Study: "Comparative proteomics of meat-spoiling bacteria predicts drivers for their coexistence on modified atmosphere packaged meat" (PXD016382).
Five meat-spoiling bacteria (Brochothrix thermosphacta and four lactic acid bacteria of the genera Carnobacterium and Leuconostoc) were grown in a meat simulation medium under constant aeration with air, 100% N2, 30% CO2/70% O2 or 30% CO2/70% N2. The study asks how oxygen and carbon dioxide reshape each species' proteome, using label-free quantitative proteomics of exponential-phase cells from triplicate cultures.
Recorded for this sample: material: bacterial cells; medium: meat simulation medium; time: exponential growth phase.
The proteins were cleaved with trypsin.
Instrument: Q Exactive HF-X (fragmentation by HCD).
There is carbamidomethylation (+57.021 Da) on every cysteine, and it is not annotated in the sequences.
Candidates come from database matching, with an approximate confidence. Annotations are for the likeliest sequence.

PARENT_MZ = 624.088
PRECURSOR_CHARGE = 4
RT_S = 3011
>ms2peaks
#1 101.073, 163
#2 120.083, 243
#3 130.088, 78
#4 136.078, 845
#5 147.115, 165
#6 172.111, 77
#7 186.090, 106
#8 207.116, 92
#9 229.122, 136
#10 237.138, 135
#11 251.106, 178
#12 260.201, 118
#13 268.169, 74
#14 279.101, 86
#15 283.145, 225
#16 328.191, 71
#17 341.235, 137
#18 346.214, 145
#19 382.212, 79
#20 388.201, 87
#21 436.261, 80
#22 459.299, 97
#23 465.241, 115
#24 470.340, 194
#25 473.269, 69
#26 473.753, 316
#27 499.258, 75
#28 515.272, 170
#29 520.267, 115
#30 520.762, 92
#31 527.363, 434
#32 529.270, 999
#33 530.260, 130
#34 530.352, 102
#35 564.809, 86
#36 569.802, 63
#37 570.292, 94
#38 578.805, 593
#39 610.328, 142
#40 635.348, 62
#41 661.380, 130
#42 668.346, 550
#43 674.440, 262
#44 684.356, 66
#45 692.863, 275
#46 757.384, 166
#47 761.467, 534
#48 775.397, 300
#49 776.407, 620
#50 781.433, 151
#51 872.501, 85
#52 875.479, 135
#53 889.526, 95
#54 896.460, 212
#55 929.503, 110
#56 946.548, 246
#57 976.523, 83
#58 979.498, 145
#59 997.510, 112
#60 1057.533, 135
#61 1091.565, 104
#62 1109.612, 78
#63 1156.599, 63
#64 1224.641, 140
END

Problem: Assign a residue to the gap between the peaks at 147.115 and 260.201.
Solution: Peak-to-peak difference 113.086; matches leucine or isoleucine (L/I), residue mass 113.084.

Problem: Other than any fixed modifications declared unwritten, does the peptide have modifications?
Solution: No, none.

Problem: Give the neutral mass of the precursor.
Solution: The m/z less the proton mass (1.00728), all multiplied by 4, is 2492.323 Da.

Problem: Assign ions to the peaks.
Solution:
147.115	y1
260.201	y2
470.340	y4
527.363	y5
674.440	y6
761.467	y7
889.526	y8
946.548	y9
1109.612	y10
1224.641	y11
237.138	b2
473.269	b4
775.397	b7
388.201	b7 2+
465.241	b9 2+
1057.533	b10
529.270	b10 2+
1156.599	b11
578.805	b11 2+
635.348	b12 2+
692.863	b13 2+
130.088	y1-NH3
872.501	y8-NH3
436.261	y8-H2O 2+
757.384	b7-H2O
520.267	b10-H2O 2+
520.762	b10-NH3 2+
569.802	b11-H2O 2+
570.292	b11-NH3 2+
186.090	int. GQ
229.122	int. ID
251.106	int. DY-CO
268.169	int. GPL
279.101	int. DY
283.145	int. PGQ
328.191	int. VID
382.212	int. PGQV
610.328	int. PGQVID
101.073	immonium Q
120.083	immonium F
136.078	immonium Y

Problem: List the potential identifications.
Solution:
* VHVHSNTPGQVIDYGQSFGPLLK, very strong, 99%
Probably mixed in: RIAPDDIDTVDMAIGAAK/3 at m/z 624.67, with b3 341.235, y4 346.214, y5 459.299, y7 661.380, b6 668.346, y8 776.407, b7 781.433, y9 875.479, b8 896.460, y10 976.523, b9 997.510